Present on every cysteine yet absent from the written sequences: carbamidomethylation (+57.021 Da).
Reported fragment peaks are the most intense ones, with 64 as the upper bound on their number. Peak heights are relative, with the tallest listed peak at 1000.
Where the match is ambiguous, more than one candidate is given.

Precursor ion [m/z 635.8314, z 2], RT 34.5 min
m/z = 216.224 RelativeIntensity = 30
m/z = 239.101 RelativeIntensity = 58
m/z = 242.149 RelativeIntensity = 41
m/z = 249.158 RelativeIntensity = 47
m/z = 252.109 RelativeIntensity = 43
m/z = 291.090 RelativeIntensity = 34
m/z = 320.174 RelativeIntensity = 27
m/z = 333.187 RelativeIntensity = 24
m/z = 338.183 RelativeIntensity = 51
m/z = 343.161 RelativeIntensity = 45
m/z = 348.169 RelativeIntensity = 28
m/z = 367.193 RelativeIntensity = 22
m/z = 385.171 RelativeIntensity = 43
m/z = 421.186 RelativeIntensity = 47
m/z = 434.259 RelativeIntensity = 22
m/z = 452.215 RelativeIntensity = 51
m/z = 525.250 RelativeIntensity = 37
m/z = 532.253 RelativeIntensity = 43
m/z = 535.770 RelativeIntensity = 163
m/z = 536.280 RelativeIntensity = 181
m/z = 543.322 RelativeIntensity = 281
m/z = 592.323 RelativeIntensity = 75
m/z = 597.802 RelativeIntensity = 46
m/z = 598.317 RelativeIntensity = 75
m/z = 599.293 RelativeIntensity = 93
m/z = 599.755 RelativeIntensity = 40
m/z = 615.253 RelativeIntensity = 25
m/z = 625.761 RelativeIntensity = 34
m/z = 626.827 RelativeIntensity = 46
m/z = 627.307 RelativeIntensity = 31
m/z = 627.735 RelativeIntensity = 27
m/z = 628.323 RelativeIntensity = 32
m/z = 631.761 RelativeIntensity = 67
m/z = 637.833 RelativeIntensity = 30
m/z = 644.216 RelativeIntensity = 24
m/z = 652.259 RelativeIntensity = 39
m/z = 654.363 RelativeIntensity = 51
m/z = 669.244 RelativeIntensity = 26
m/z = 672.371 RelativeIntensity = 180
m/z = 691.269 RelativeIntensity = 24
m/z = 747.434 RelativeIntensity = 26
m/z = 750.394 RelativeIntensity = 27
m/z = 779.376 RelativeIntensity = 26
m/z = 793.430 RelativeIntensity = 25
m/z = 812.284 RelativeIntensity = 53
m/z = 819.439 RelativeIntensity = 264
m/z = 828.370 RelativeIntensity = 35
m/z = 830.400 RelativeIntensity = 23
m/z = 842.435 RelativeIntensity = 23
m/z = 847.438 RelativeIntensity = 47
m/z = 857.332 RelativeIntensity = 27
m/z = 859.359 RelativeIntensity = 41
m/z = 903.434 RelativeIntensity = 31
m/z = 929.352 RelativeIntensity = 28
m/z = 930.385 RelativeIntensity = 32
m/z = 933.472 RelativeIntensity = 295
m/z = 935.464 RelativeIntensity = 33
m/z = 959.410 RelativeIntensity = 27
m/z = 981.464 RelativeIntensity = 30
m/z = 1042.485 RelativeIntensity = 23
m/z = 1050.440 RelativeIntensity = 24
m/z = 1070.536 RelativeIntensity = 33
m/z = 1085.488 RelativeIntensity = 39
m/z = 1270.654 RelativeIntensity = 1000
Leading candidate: SIHNFEPITGR - 99%
Formula: C56H87N17O17 | Mass error: +1.3 ppm | Matched intensity: 58% | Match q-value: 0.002 | Neutral mass: 1269.648 Da | Stretches of unproven order: P7-I8, T9-R11
Assigned peaks:
  333.187 y3
  543.322 y5
  672.371 y6
  819.439 y7
  933.472 y8
  1070.536 y9
  535.770 y9^2
  592.323 y10^2
  338.183 b3
  599.293 b5
  654.363 y6-H2O
  320.174 b3-H2O
  626.827 parent-H2O^2
  627.307 parent-NH3^2
  1270.654 parent

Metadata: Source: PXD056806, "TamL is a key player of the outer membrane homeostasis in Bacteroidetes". The sample material stems from Flavobacterium johnsoniae. The sample: medium: CYE medium. Protease for the digest: trypsin. Instrument of acquisition: timsTOF Pro.